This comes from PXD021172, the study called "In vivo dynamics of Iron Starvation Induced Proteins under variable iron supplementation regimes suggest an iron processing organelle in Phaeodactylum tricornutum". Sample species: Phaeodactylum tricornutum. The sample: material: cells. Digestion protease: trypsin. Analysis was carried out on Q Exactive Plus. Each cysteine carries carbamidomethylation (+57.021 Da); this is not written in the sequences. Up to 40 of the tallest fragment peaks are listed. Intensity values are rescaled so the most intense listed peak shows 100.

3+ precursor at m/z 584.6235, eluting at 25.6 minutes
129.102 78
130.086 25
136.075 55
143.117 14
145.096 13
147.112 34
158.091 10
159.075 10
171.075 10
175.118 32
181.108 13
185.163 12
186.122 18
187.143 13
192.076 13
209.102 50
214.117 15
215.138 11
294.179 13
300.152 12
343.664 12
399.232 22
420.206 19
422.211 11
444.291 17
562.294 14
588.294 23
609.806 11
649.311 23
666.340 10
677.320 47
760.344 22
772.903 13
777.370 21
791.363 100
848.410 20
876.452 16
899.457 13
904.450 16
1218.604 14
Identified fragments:
  147.112 y1 +K
  420.206 y4 +GTD
  649.311 y6 +TQ
  777.370 y7 +Q
  848.410 y8 +A
  399.232 b3 +RIE
  562.294 b4 +Y
  677.320 b5 +D
  791.363 b6 +N
  904.450 b7 +L
  129.102 y1-H2O
  130.086 y1-NH3
  760.344 y7-NH3
  876.452 a7
  159.075 internal-GT
  136.075 imm(Y)
Match: RIEYDNLAQTQGTDK (prob. 0.99)
Modifications: none
Chemical formula: C73H118N22O28
Monoisotopic mass: 1750.8486 Da
Error: +0.0 ppm
Matched intensity: 58%
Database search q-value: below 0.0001
From protein: Uncharacterized protein (PTTT1_LOCUS23732, A0A8J9S5J5)
Precursor neutral mass: 1750.849 Da
Stretches of unproven order: R1-E3, T10-Q11, G12-D14